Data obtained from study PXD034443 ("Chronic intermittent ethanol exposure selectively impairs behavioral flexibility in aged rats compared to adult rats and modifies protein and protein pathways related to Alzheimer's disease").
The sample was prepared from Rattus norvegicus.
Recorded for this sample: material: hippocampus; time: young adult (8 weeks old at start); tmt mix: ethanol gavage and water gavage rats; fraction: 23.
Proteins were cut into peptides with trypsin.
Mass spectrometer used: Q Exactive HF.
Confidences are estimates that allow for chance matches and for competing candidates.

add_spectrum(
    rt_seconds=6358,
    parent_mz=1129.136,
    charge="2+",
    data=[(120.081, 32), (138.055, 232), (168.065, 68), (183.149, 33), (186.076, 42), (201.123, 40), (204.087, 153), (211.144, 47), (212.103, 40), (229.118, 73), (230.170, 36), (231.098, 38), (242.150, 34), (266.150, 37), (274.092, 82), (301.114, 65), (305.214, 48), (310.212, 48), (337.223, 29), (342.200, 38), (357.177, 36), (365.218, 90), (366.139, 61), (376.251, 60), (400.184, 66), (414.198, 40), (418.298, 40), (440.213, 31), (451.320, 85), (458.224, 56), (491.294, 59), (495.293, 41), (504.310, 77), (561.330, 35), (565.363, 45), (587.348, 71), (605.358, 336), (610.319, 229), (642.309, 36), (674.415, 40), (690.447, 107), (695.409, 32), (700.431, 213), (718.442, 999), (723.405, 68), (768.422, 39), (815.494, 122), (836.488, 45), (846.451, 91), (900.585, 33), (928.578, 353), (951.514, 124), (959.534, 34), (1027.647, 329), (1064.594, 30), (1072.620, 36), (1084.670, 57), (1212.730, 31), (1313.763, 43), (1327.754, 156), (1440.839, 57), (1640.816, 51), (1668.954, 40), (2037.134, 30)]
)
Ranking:
  (+304.21)-AGATIPLVGQDIIDLQTEV, probability 0.99
Molecular formula: C94[13C]7H170N22[15N]2O33; Bond coverage: 12 of 18; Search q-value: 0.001; From protein: Adhesion G protein-coupled receptor B1 (Adgrb1, C0HL12); Position in protein: 1559-1577; Measured neutral mass: 2256.257 Da; Residues the ladder does not order: G2-A3, I13-D14, L15-V19
Ions assigned:
* 718.442 = b5
* 928.578 = b7
* 605.358 = b4
* 1027.647 = b8
* 610.319 = int. PLVGQD
* 700.431 = b5-H2O
* 1327.754 = b11
* 815.494 = b6
* 690.447 = a5
* 504.310 = b3
* 229.118 = y2-H2O
* 587.348 = b4-H2O
* 400.184 = int. VGQD
* 301.114 = int. GQD
* 376.251 = b1
* 1440.839 = b12
* 1084.670 = b9
* 458.224 = y4-H2O
* 310.212 = int. PLV
* 305.214 = tag ion
* 211.144 = int. IP
* 495.293 = int. PLVGQ
* 414.198 = int. GQDI
* 1668.954 = b14
* 342.200 = int. DII
* 231.098 = int. TE
* 357.177 = int. QDI
* 242.150 = int. LQ
* 183.149 = int. IP-CO
* 900.585 = a7
* 1212.730 = b10